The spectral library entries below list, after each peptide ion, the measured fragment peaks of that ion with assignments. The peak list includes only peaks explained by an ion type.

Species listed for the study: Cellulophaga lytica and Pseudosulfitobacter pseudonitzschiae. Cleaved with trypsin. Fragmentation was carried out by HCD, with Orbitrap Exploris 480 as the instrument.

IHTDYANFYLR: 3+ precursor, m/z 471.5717
110.072(14) <immonium H>
120.081(73) <immonium F>
136.076(80) <immonium Y>
158.093(5) <y1-NH3>
175.119(38) <y1>
186.089(4) <internal-AN>
223.155(4) <a2>
234.124(20) <internal-NF-CO>
239.115(7) <internal-HT>
249.162(4) <internal-YL-CO>
251.150(36) <b2>
262.120(4) <internal-NF>
271.176(13) <y2-NH3>
277.153(3) <internal-YL>
283.146(4) <internal-FY-CO>
288.203(94) <y2>
299.674(4) <y4²⁺>
311.141(5) <internal-FY>
352.199(9) <b3>
354.141(8) <internal-HTD>
434.242(7) <y3-NH3>
449.215(11) <b4-H2O>
451.267(100) <y3>
467.225(45) <b4>
517.204(13) <internal-HTDY>
598.335(75) <y4>
602.291(29) <a5>
612.280(17) <b5-H2O>
630.288(80) <b5>
673.332(9) <a6>
683.316(8) <b6-H2O>
695.352(67) <y5-NH3>
701.324(32) <b6>
712.379(66) <y5>
766.395(16) <y6-NH3>
787.375(5) <a7>
815.369(23) <b7>
Conf.: 99%

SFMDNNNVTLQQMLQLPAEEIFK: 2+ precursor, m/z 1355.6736
129.103(5) <y1-H2O>
235.107(4) <b2>
294.183(10) <y2>
298.143(4) <internal-PAE>
407.265(5) <y3>
427.184(11) <internal-PAEE>
442.207(5) <internal-NNNV>
536.304(8) <y4>
540.268(9) <internal-PAEEI>
665.357(6) <y5>
687.338(5) <internal-PAEEIF>
709.262(4) <b6>
736.391(5) <y6>
806.278(7) <b7-NH3>
815.426(5) <y7-H2O>
823.319(7) <b7>
833.440(100) <y7>
904.370(5) <b8-H2O>
905.357(10) <b8-NH3>
922.380(10) <b8>
946.529(31) <y8>
1006.395(6) <b9-NH3>
1057.563(4) <y9-NH3>
1074.575(14) <y9>
1118.510(5) <b10-H2O>
1119.499(5) <b10-NH3>
1187.670(13) <y10>
1188.673(16) <y10 iso1>
1429.764(6) <y12-NH3>
1446.774(6) <y12>
1574.841(9) <y13>
1575.839(12) <y13 iso1>
1687.941(6) <y14>
1788.959(9) <y15>
Conf.: 99%

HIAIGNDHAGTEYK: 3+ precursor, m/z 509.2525
102.054(15) <immonium E>
110.071(100) <immonium H>
129.102(77) <y1-H2O>
130.086(41) <y1-NH3>
136.076(72) <immonium Y>
147.113(56) <y1>
223.155(68) <a2>
251.151(44) <b2>
310.176(36) <y2>
429.716(13) <b8²⁺>
465.237(13) <b9²⁺>
546.244(11) <y10²⁺>
597.293(29) <y5>
608.794(13) <b12²⁺>
609.294(13) <b12²⁺ iso1>
638.302(33) <y12²⁺>
668.331(21) <y6>
721.363(17) <b7>
1091.470(17) <y10>
Conf.: 99%

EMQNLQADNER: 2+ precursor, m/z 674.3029
101.071(21) <immonium Q>
175.119(16) <y1>
233.095(17) <a2>
243.079(13) <b2-H2O>
371.140(25) <b3-H2O>
418.203(21) <y3>
485.181(16) <b4-H2O>
533.232(25) <y4>
535.252(20) <y9-H2O²⁺>
598.266(19) <b5-H2O>
604.269(78) <y5>
714.316(10) <y6-H2O>
715.299(17) <y6-NH3>
732.327(100) <y6>
845.415(43) <y7>
959.454(70) <y8>
1070.493(13) <y9-NH3>
1087.518(22) <y9>
Conf.: 99%